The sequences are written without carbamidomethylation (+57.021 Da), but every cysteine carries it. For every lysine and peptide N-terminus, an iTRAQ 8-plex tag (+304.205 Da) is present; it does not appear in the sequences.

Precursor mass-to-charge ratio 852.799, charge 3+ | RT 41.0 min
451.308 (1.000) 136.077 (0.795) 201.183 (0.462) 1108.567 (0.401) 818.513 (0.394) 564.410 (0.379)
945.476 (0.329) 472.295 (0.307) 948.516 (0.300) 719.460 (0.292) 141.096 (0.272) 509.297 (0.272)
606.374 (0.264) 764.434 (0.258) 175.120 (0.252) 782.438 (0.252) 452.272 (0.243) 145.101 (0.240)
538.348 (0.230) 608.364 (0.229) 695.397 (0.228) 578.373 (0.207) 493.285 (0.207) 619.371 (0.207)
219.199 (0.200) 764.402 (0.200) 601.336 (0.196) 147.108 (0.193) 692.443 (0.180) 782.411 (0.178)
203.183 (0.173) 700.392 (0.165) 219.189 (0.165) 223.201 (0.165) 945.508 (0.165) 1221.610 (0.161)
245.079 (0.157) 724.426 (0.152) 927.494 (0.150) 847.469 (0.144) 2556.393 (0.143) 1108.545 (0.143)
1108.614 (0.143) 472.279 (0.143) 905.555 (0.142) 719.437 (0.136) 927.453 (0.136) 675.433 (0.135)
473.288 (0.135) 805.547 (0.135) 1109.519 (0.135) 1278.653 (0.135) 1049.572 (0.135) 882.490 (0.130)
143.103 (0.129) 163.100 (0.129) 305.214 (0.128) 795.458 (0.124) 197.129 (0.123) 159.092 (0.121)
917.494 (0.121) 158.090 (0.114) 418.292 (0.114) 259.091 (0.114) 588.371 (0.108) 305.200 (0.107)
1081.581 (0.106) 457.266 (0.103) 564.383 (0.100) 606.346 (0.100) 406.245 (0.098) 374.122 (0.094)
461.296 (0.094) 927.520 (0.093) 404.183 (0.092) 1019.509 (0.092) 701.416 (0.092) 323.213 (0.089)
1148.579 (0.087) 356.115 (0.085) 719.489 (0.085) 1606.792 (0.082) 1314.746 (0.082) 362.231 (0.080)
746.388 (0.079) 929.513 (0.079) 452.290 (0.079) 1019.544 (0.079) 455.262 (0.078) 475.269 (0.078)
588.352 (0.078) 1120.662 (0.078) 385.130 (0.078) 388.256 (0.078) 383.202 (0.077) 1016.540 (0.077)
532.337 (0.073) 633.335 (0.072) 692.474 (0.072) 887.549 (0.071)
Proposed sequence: FGVSSYYLTNADELQIK
Estimated probability: 99%
Modifications: only the fixed ones; Molecular formula: C103[13C]14H182N26[15N]2O35; Bond coverage: 10 of 16; Measured neutral mass: 2555.375 Da; Order not fixed by the main ion series: F1-G2, L8-N10, A11-E13, I16-K17
Marked peaks:
136.077,immonium Y
305.214,cleaved tag
509.297,b2
564.410,y2
608.364,b3
675.433,y3-NH3
692.474,y3
695.397,b4
764.434,b5-H2O
782.438,b5
805.547,y4
927.494,b6-H2O
945.508,b6
1108.567,b7
1120.662,y7
2556.393,prec
Apparently also in the isolation window: TSILVSEEDEEATFVEPSLR, 3+, precursor 852.44. Ions: y1 175.120, y5 601.336, b4 719.460, y7 847.469, y8 948.516

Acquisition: The sample was taken from Arachis hypogaea. Protein cleavage by trypsin. The data come from TripleTOF 5600.